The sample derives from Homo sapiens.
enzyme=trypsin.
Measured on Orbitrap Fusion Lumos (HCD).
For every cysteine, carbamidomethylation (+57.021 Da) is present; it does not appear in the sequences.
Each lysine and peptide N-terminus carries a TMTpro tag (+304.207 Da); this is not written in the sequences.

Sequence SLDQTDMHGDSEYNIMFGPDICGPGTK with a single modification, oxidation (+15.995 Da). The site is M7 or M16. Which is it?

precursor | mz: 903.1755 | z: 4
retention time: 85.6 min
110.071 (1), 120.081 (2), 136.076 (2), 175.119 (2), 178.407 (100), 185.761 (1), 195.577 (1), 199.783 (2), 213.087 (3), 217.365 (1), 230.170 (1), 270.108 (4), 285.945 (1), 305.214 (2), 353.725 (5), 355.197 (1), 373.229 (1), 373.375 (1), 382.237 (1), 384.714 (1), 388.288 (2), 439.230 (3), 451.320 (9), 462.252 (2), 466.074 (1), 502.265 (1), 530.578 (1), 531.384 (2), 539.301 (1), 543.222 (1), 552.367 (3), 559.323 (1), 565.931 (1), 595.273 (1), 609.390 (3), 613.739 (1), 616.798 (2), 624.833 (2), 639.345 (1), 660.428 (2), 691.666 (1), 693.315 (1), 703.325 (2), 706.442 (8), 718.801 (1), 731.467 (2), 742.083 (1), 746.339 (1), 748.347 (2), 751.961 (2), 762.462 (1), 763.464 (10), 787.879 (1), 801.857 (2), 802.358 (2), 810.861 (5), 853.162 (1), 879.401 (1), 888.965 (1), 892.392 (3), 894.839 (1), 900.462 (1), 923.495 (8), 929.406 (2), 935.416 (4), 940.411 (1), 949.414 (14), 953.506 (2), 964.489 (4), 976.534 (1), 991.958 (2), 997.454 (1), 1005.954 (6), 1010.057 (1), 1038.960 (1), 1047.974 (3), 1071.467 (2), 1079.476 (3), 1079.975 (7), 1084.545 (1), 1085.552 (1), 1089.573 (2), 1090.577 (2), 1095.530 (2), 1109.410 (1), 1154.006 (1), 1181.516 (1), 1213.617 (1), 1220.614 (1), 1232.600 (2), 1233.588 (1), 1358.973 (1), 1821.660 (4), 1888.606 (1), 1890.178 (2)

The site is M16, that is, SLDQTDMHGDSEYNIM[Oxidation]FGPDICGPGTK. Looking at b12²⁺ at 810.861, b14²⁺ at 949.414 and b15²⁺ at 1005.954, the match is with M16, not with M7.

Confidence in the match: 0.99
Annotated peaks: 949.414 -> b14²⁺, 763.464 -> y5, 451.320 -> y1, 706.442 -> y4, 923.495 -> y6, 1079.975 -> b16²⁺ M+1, 1005.954 -> b15²⁺, 810.861 -> b12²⁺, 353.725 -> y4²⁺, 964.489 -> b6, 270.108 -> internal-GPD, 609.390 -> y3, 892.392 -> b13²⁺, 1079.476 -> b16²⁺, 552.367 -> y2, 120.081 -> F immonium, 616.798 -> b8²⁺, 802.358 -> b12-H2O²⁺ M+1, 462.252 -> y6²⁺, 1232.600 -> b8, 624.833 -> y9²⁺, 136.076 -> Y immonium, 801.857 -> b12-H2O²⁺, 1095.530 -> b7, 305.214 -> cleaved tag, 382.237 -> y5²⁺, 997.454 -> y24³⁺, 373.229 -> y5-H2O²⁺, 110.071 -> H immonium, 746.339 -> b11²⁺, 940.411 -> b14-H2O²⁺, 1181.516 -> b18²⁺, 543.222 -> internal-PDICG